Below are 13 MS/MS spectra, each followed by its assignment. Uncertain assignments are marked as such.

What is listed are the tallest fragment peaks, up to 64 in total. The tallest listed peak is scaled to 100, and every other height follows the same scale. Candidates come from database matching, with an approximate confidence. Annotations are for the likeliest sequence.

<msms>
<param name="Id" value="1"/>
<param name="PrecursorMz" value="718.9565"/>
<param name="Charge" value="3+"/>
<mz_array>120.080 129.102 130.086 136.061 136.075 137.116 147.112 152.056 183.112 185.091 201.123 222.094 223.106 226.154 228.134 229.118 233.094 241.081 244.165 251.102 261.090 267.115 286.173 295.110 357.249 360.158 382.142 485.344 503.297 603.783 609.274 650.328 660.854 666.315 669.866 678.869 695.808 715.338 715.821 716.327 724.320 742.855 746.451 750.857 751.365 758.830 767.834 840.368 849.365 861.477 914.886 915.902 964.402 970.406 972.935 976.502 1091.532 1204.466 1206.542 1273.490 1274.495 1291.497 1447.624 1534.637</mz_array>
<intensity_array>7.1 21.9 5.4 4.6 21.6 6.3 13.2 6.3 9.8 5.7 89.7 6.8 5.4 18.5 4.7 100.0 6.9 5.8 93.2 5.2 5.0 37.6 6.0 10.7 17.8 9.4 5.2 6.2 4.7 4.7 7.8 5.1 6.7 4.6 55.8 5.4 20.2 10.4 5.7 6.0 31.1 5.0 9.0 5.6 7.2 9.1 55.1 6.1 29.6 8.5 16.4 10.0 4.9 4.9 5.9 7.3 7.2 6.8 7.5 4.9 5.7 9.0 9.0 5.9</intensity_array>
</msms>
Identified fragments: b2 = 229.118 | y2 = 244.165 | a2 = 201.123 | y14-98^2+ = 767.834 | internal MY-28 = 267.115 | y13-98^2+ = 724.320 | y15-98^2+ = 849.365 | y1-18 = 129.102 | imm. Y = 136.075 | y12-98^2+ = 695.808 | y2-18 = 226.154 | y3 = 357.249 | y16-98^2+ = 914.886 | y1 = 147.112 | internal MY = 295.110 | b3 = 360.158 | y13-98 = 1447.624 | y6 = 746.451 | y7 = 861.477 | y8 = 976.502 | y9 = 1091.532 | imm. F = 120.080 | internal EM-28 = 233.094 | y4 = 485.344 | internal YS-28 = 223.106 | y1-17 = 130.086 | internal MYS = 382.142 | internal YS = 251.102 | internal EM = 261.090 | internal FNKL = 503.297 | y10^2+ = 603.783
Assignment: VEMYSGS(+79.97)DDDDDFNKLPK
Reliability: 99%

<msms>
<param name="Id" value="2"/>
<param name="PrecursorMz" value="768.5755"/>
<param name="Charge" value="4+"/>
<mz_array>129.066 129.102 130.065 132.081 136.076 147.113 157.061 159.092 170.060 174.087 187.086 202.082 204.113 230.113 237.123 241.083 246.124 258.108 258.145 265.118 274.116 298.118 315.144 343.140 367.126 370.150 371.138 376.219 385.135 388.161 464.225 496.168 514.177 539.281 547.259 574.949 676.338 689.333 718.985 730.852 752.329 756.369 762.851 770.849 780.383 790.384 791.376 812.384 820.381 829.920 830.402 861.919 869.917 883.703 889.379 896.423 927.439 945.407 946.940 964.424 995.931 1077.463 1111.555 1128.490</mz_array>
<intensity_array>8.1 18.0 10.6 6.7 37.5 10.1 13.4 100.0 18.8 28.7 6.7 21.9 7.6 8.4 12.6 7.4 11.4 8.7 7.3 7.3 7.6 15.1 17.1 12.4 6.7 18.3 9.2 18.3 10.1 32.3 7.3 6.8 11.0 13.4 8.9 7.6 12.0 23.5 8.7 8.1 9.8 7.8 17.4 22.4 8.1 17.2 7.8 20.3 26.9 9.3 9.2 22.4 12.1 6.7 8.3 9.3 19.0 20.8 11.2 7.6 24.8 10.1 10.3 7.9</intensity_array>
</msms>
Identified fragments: imm. W = 159.092 | imm. Y = 136.076 | b3 = 388.161 | a2 = 174.087 | y16^2+ = 995.931 | y11^2+ = 689.333 | b2 = 202.082 | y7 = 927.439 | b3-18 = 370.150 | y3 = 376.219 | y1-18 = 129.102 | y6 = 790.384 | internal WQ = 315.144 | y4 = 539.281 | internal TY-28 = 237.123 | y5 = 676.338 | internal SW-28 = 246.124 | y16-98^2+ = 946.940 | y9 = 1111.555 | y1 = 147.113 | y17^2+ = 1077.463 | y18^3+ = 752.329 | y15-18^2+ = 896.423 | b3-17 = 371.138 | internal QE = 258.108 | internal TQ = 230.113 | y6 iso1 = 791.376 | internal SW = 274.116 | internal TY = 265.118 | y7^2+ = 464.225 | y2-17 = 258.145
Assignment: NSWQEGDTYT(+79.97)CVVMHEALHNHYTQK
Reliability: 95%

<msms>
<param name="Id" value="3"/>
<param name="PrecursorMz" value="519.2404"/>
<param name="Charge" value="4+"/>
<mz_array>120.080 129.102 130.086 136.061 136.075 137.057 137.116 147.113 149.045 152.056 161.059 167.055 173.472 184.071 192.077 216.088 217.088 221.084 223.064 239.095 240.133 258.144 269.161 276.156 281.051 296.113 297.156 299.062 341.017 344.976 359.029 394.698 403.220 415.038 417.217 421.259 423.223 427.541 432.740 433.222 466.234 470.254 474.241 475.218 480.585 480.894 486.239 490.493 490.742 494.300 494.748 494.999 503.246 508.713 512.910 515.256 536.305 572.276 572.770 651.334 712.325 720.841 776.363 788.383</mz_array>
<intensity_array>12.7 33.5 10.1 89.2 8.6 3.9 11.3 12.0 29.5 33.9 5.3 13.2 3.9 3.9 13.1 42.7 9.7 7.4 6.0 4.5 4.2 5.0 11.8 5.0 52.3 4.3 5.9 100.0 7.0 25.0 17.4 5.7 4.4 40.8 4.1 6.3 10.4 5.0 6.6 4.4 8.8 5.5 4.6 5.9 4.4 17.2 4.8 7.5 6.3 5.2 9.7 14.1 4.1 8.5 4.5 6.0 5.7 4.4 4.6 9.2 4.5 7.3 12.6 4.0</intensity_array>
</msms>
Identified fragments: y1-18 = 129.102 | p-98^4+ iso1 = 494.999 | imm. F = 120.080 | y14^2+ = 776.363 | y1 = 147.113 | y3 = 423.223 | y1-17 = 130.086 | p-98^4+ = 494.748 | y5 = 651.334 | b14-98^2+ = 720.841 | y9^2+ = 515.256 | b13^3+ = 475.218 | b3-98 = 297.156 | y4 = 536.305 | y6^2+ = 394.698 | y11^3+ = 427.541 | y2 = 276.156 | y2-18 = 258.144 | y10^2+ iso1 = 572.770 | b9-98^2+ = 474.241 | b13^2+ = 712.325 | y10^2+ = 572.276 | b8-98^2+ = 417.217 | y6 = 788.383 | b2-98 = 184.071
Assignment: NS(+79.97)IKPSSHNGPSHDIFEK
Reliability: 95%

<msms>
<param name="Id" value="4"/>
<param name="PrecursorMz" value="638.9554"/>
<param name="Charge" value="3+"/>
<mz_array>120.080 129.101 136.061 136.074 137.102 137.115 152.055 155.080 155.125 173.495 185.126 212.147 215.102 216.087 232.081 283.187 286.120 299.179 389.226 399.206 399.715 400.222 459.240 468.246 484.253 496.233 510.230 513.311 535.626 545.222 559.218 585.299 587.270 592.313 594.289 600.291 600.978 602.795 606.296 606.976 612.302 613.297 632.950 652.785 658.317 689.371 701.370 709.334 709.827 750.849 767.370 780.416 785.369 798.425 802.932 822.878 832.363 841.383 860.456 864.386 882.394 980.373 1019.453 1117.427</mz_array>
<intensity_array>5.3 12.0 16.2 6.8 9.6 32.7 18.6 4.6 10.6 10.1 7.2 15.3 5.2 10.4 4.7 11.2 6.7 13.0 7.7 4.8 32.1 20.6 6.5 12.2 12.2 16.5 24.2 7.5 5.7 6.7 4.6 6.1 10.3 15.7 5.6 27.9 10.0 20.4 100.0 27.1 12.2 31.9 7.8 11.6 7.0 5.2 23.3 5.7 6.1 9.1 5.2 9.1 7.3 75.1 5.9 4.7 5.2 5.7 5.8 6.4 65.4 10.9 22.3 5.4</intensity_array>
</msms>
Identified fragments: p-98^3+ = 606.296 | y8 = 798.425 | b8-98 = 882.394 | y1-18 = 137.115 | y8^2+ = 399.715 | b5-98 = 613.297 | b9-98^2+ = 510.230 | y7 = 701.370 | b9-98 = 1019.453 | y4 = 400.222 | y12^2+ = 602.795 | y2 = 212.147 | y3 = 299.179 | b4-98 = 484.253 | y9^2+ = 468.246 | b12-98^2+ = 652.785 | b8 = 980.373 | y1 = 155.125 | b11-98^2+ = 587.270 | y8-18 = 780.416 | p-18^3+ = 632.950 | y5 = 513.311 | y13-18^2+ = 658.317 | internal PGM = 286.120 | y9-18^2+ = 459.240 | b13-98^2+ iso1 = 709.827 | b13-98^2+ = 709.334 | y12-17^2+ = 594.289 | b9 = 1117.427 | imm. F = 120.080 | b7-98 = 767.370 | internal PGML = 399.206 | internal PG = 155.080 | b9^2+ = 559.218
Assignment: R(+10.01)TFS(+79.97)EPGDHPGMLTSGK(+8.01)
Reliability: 80%
Runners-up: R(+10.01)T(+79.97)FSEPGDHPGMLTSGK(+8.01) 15%
Same sequence; the site is what is uncertain.

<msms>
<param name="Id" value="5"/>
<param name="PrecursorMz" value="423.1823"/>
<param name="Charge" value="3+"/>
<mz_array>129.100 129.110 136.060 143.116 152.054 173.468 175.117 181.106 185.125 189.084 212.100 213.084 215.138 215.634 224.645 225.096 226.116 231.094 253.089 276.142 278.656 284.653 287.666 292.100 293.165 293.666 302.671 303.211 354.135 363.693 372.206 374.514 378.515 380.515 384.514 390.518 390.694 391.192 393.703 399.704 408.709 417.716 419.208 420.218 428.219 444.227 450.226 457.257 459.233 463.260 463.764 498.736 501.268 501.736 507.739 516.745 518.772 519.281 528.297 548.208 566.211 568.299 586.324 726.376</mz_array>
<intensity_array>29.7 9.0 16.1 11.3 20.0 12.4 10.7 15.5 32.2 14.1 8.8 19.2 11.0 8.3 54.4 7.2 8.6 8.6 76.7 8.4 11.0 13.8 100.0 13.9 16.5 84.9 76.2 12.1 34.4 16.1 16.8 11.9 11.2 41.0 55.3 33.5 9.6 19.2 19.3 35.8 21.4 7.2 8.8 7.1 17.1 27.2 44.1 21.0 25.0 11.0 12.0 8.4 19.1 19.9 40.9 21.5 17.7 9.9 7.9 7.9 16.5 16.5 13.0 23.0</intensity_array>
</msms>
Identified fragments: b2 = 253.089 | y5-98^2+ = 302.671 | y3^2+ = 224.645 | b3 = 354.135 | p-98^3+ = 390.518 | y1 = 185.125 | y8-98^2+ = 459.233 | y9-98^2+ = 516.745 | y7-98^2+ = 408.709 | b5 = 566.211 | b5-18 = 548.208 | a2 = 225.096
Assignment: HDTPDSS(+79.97)PR(+10.01)R(+10.01)
Reliability: 80%
Runners-up: HDTPDS(+79.97)SPR(+10.01)R(+10.01) 15%
Same sequence; the site is what is uncertain.

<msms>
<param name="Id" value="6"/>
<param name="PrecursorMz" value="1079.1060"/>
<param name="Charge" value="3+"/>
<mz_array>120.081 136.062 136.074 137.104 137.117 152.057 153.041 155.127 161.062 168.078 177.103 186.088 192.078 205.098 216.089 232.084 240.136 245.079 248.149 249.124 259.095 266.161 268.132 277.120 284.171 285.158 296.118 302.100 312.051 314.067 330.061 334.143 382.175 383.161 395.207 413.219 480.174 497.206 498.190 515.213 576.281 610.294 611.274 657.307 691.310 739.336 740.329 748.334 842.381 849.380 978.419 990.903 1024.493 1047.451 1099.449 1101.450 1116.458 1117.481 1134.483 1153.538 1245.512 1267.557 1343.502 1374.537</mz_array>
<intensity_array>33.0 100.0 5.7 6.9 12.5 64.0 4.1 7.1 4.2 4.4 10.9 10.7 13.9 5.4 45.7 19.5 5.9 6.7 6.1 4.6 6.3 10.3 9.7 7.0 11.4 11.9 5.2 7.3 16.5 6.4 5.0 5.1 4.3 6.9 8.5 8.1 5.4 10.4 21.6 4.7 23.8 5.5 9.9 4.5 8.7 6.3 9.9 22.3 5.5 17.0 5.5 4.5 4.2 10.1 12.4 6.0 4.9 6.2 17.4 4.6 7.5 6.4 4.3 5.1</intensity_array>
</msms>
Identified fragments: no assignments
Assignment: unidentified

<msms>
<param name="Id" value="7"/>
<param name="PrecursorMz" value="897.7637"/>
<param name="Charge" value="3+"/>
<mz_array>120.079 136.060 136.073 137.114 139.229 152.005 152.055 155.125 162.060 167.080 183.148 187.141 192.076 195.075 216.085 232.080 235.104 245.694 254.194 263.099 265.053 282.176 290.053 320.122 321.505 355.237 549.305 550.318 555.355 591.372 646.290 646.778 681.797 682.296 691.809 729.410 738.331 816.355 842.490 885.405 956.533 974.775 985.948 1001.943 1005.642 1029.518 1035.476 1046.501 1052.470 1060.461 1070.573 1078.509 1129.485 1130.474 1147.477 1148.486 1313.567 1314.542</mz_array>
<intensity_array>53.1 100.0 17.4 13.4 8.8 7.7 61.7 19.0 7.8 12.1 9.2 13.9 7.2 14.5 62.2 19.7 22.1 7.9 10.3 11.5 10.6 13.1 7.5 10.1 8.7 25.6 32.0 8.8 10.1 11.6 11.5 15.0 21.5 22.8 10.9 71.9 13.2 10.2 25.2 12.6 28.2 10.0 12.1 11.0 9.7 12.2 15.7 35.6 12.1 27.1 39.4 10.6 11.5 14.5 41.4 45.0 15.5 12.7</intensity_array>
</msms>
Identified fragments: y7 = 729.410 | imm. F = 120.079 | b10 iso1 = 1148.486 | b10 = 1147.477 | y10 = 1070.573 | y9 = 956.533 | b9 = 1060.461 | y3 = 355.237 | y8 = 842.490 | a2 = 235.104 | y1 = 155.125 | b12-98 = 1313.567 | b10-17 = 1130.474 | y1-18 = 137.114 | y19-98^2+ = 1029.518 | b10-18 = 1129.485 | b2 = 263.099 | y19^2+ = 1078.509 | y2 = 254.194 | b7 = 816.355 | b3 = 320.122 | y5 = 555.355
Assignment: FDGSENR(+10.01)PFSPS(+79.97)PLNNISSTVTVK(+8.01)
Reliability: 95%

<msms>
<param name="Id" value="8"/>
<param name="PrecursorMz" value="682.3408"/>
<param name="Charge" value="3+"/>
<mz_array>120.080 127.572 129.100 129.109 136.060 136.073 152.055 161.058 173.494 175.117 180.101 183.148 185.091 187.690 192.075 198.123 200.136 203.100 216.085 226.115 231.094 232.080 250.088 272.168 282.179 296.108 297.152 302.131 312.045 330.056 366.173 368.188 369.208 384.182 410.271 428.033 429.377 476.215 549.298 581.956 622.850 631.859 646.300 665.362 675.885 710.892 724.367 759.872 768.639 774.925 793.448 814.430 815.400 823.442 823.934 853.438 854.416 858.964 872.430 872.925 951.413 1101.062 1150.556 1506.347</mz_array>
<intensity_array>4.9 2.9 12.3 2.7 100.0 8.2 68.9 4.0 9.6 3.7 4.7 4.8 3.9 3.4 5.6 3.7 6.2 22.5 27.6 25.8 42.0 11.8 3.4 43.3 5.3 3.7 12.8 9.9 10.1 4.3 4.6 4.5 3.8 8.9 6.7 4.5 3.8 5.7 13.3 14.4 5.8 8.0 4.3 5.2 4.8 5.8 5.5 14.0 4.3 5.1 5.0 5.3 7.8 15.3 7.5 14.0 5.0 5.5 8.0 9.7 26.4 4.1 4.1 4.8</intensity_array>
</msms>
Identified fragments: y2 = 272.168 | b2 = 231.094 | y8 = 951.413 | a2 = 203.100 | y16-98^2+ = 823.442 | y16^3+ = 581.956 | y8-98 = 853.438 | y14^2+ = 759.872 | internal APQ = 297.152 | b3 = 302.131 | y16^2+ iso1 = 872.925 | internal PQAS = 384.182 | y12-98^2+ = 631.859 | y16^2+ = 872.430 | y15-17^2+ = 815.400 | y16-98^2+ iso1 = 823.934 | internal PLAK = 410.271 | y14-98^2+ = 710.892 | y8^2+ = 476.215 | y13^2+ = 724.367 | y17-98^2+ = 858.964 | internal PLA = 282.179 | y15-98^2+ = 774.925 | internal APQA = 368.188 | y10 = 1150.556 | internal ASPL = 369.208 | y1 = 175.117 | imm. R = 129.109
Assignment: TEAPQASPLAKPLQSSS(+79.97)PR
Reliability: 70%
Runners-up: TEAPQASPLAKPLQS(+79.97)SSPR 20%; TEAPQASPLAKPLQSS(+79.97)SPR 10%
Same sequence; the site is what is uncertain.

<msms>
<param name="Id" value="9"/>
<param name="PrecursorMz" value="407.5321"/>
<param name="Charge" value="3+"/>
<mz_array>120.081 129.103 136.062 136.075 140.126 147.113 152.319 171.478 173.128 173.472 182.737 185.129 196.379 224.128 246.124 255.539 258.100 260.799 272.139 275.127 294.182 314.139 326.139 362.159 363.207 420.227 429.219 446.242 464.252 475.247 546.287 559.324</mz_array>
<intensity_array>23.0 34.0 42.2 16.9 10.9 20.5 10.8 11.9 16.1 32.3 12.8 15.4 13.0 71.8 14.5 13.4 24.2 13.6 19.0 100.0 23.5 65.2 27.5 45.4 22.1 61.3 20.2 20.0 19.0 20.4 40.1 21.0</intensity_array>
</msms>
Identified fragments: b2 = 275.127 | b3 = 362.159 | b5 = 546.287 | y1-18 = 129.103 | y2 = 294.182 | imm. F = 120.081 | y3-98 = 363.207 | y1 = 147.113 | b4 = 475.247 | y4-98 = 464.252
Assignment: HHSLALTS(+79.97)FK
Reliability: 90%
Runners-up: HHSLALT(+79.97)SFK 10%
Same sequence; the site is what is uncertain.

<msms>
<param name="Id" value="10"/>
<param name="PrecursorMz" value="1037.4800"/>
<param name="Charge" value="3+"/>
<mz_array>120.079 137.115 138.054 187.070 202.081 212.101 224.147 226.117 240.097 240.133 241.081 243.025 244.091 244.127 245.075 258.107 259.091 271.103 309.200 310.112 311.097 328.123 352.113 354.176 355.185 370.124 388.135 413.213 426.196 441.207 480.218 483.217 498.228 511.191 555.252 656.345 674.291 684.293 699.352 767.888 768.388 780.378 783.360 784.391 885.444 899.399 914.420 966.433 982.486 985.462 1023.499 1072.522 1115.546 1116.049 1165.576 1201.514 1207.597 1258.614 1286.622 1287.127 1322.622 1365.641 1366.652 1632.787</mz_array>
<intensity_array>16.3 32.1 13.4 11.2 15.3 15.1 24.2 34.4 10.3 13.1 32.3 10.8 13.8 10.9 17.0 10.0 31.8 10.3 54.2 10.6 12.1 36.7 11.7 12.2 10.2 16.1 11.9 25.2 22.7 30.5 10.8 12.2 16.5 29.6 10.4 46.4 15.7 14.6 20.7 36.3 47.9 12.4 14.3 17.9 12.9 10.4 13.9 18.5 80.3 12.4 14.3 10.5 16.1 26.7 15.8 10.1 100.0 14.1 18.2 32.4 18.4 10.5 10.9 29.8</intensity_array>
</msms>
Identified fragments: y10 = 1207.597 | y8 = 982.486 | y3 = 309.200 | b4-98 = 328.123 | internal PQ = 226.117 | y24^2+ iso1 = 1287.127 | y1-18 = 137.115 | b5-98 = 441.207 | y14 = 1632.787 | y20^2+ iso1 = 1116.049 | internal SK(+8.01) = 224.147 | internal PNVD = 426.196 | y6 = 699.352 | y11 = 1322.622 | y24^2+ = 1286.622 | b6-98 = 498.228 | imm. F = 120.079 | y20^2+ = 1115.546 | internal PWFQD = 674.291 | b2 = 202.081 | internal PN = 212.101 | b8-98 = 684.293 | b9-98 = 783.360 | internal QD = 244.091 | y17-17^2+ = 985.462 | internal GE = 187.070 | internal VSG = 244.127 | b7-98 = 555.252 | b3-98 = 271.103 | internal MSK(+8.01) = 355.185
Assignment: SNS(+79.97)GLGGEVSGVMSK(+8.01)PNVDPQPWFQDGPK(+8.01)
Reliability: 75%
Runners-up: S(+79.97)NSGLGGEVSGVMSK(+8.01)PNVDPQPWFQDGPK(+8.01) 20%
Same sequence; the site is what is uncertain.

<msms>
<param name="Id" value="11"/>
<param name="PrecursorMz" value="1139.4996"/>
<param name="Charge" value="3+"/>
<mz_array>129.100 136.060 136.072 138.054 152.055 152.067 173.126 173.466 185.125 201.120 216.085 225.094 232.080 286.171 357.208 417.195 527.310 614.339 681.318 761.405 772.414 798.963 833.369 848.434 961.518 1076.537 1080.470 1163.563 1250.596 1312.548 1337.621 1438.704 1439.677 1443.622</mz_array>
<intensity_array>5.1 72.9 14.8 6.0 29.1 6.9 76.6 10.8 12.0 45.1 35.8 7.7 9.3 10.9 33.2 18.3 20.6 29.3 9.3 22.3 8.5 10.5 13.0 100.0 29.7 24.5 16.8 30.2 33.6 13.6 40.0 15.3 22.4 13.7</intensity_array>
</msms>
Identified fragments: y8 = 848.434 | a2 = 173.126 | b2 = 201.120 | y13 = 1337.621 | y12 = 1250.596 | y3 = 357.208 | y11 = 1163.563 | y9 = 961.518 | y6 = 614.339 | y10 = 1076.537 | y7 = 761.405 | y5 = 527.310 | b4 = 417.195 | y14 = 1438.704 | y27-17^2+ = 1443.622 | b12 = 1312.548 | y1 = 185.125 | y2 = 286.171 | internal SH = 225.094
Assignment: SLTDPSQESHTEAIS(+79.97)DAETSSSDISFSGIATR(+10.01)
Reliability: 80%
Runners-up: SLTDPSQES(+79.97)HTEAISDAETSSSDISFSGIATR(+10.01) 5%; SLTDPS(+79.97)QESHTEAISDAETSSSDISFSGIATR(+10.01) 5%
Same sequence; the site is what is uncertain.

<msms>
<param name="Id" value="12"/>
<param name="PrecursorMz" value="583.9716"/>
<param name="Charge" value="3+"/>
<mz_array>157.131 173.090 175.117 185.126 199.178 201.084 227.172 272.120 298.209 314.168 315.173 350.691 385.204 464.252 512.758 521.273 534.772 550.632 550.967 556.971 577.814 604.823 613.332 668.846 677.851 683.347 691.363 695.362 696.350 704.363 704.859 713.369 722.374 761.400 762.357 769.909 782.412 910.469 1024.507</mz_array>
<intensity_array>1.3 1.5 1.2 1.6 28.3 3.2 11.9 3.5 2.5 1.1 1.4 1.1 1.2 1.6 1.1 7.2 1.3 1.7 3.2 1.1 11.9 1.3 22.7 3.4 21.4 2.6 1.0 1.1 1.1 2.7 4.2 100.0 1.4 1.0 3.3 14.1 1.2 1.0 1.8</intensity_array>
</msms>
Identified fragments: y13-98^2+ = 713.369 | a2 = 199.178 | y11-98^2+ = 613.332 | y12-98^2+ = 677.851 | y14-98^2+ = 769.909 | y10-98^2+ = 577.814 | b2 = 227.172 | y9-98^2+ = 521.273 | internal AEA = 272.120 | y13^2+ = 762.357 | internal AE = 201.084 | b3 = 298.209 | internal LA = 185.126 | y8-98^2+ = 464.252 | internal AE-28 = 173.090 | y3-98 = 315.173 | internal LA-28 = 157.131 | internal LAEA = 385.204 | y1 = 175.117 | internal LAE = 314.168 | y6-98^2+ = 350.691
Assignment: LLAEALNQVTQRAS(+79.97)R
Reliability: 85%
Runners-up: LLAEALNQVT(+79.97)QRASR 10%
Same sequence; the site is what is uncertain.

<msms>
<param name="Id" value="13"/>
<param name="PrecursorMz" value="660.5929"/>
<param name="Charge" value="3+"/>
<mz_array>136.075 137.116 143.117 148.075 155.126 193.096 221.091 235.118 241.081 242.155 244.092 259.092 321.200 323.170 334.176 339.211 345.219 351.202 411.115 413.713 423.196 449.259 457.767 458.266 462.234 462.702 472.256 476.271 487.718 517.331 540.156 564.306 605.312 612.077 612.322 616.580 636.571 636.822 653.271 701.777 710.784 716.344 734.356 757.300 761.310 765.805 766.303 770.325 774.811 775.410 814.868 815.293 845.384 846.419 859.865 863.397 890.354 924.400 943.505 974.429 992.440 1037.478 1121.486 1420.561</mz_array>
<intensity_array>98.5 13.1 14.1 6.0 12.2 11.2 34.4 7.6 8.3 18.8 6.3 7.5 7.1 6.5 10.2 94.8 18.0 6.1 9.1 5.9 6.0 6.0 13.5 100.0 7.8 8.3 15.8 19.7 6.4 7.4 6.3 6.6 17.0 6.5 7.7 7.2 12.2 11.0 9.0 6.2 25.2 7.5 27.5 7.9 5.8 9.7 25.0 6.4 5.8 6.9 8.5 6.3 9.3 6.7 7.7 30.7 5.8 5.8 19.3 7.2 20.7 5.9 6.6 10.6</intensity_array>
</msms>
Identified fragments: y4-18 = 458.266 | imm. Y = 136.075 | y3 = 339.211 | b2 = 221.091 | y7 = 863.397 | y6 = 734.356 | y12-98^2+ = 710.784 | y8 = 992.440 | y4 = 476.271 | y5 = 605.312 | y1-18 = 137.116 | y1 = 155.126 | a2 = 193.096 | y12-98 = 1420.561 | b3 = 334.176 | y7-18 = 845.384 | y11-98^2+ = 653.271 | internal EE-18 = 241.081 | b4 = 462.234 | y15-98^2+ = 859.865 | internal HP = 235.118 | y6-18 = 716.344 | internal EE = 259.092 | y8-18 = 974.429 | y3-18 = 321.200 | y9 = 1121.486 | y8-18^2+ = 487.718 | y13-17^2+ = 815.293 | internal QD = 244.092 | y7-18^2+ = 423.196 | b7-98 = 761.310 | b8-98 = 890.354 | y13-98^2+ = 774.811
Assignment: YGLQDS(+79.97)DEEEEEHPSK(+8.01)
Reliability: 99%

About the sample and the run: The material is from Homo sapiens. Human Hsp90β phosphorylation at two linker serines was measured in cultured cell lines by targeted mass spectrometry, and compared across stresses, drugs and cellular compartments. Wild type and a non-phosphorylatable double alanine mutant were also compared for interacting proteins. The measurements were made on Orbitrap Fusion.